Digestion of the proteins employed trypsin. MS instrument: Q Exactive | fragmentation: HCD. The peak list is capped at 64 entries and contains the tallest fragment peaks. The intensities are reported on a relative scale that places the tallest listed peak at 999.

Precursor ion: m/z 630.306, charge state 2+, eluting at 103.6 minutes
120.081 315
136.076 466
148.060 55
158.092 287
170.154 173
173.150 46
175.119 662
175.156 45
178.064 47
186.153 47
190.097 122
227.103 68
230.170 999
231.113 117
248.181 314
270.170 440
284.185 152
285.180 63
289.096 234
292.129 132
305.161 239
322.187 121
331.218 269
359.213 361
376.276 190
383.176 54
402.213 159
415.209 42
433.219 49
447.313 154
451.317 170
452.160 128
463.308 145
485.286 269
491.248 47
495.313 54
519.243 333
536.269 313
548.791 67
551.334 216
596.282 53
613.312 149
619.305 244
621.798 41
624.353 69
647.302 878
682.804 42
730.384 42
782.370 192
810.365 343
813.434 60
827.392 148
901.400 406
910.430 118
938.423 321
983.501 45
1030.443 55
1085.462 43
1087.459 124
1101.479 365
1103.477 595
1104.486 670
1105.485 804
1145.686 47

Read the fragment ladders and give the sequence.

For the precursor at m/z 630.306 in charge state 2+, the neutral mass is 1258.597 Da.

Here is the y series, read from the C-terminus and starting from water plus a proton (19.018):
y1 175.119: +156.101 = R
y2 322.187: +147.068 = F
y4 613.312: +291.125 = a gap that could be Q + Y
y6 901.400: +288.088 = a gap that could be C(+57.02) + Q
From the last y ion up to MH+: 358.20 = E with the terminal +229.16

For the b series, read from the N-terminus and start from a proton (1.007):
b1 359.213: +358.206 = E with the terminal +229.16
b2 519.243: +160.030 = C(+57.02)
b3 647.302: +128.059 = Q
b4 810.365: +163.063 = Y
b5 938.423: +128.058 = Q
From the final b ion to the whole peptide (MH+ minus water): 303.17 = a gap that could be F + R

The peptide comes out as [TMT6plex]-EC[Carbamidomethyl]QYQFR, calculated mass 1258.597 Da.

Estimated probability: 99%
Fragment assignments:
* 230.170 = whole tag
* 647.302 = b3
* 175.119 = y1
* 136.076 = imm Y
* 901.400 = y6
* 359.213 = b1
* 810.365 = b4
* 519.243 = b2
* 938.423 = b5
* 120.081 = imm F
* 158.092 = y1-NH3
* 331.218 = a1
* 619.305 = a3
* 305.161 = y2-NH3
* 782.370 = a4
* 613.312 = y4
* 452.160 = internal C[Carbamidomethyl]QY
* 322.187 = y2
* 910.430 = a5
* 596.282 = y4-NH3
* 433.219 = y3-NH3
* 491.248 = a2
* 621.798 = parent-NH3²⁺